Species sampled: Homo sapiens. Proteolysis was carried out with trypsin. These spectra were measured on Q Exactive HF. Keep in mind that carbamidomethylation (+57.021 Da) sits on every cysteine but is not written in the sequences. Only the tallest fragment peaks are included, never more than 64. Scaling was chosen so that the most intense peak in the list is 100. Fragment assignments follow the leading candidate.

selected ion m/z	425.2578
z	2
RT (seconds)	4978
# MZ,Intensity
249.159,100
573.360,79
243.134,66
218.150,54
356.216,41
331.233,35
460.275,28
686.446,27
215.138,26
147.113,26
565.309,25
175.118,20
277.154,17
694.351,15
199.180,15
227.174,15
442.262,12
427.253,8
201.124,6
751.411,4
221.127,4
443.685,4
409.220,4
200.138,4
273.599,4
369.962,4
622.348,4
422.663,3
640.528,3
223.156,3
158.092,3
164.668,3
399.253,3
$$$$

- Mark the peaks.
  {"y1": 147.113, "internal-LI-CO": 199.180, "y2-H2O": 200.138, "y2-NH3": 201.124, "internal-IE-CO": 215.138, "y2": 218.150, "internal-LI": 227.174, "internal-IE": 243.134, "a2": 249.159, "b2": 277.154, "y3": 331.233, "internal-LIE": 356.216, "internal-IEIA": 427.253, "y4-H2O": 442.262, "y4": 460.275, "y5": 573.360, "y6": 686.446}

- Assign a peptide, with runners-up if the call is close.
  #1 YLIEIAK 99%

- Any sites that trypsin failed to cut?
  Missed sites: 0.

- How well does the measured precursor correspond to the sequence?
  Expected m/z 425.2577; deviation +0.3 ppm.

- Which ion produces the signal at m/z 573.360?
  m/z 573.360 is labelled y5, which refers to the last 5 residues (IEIAK), charge 1+.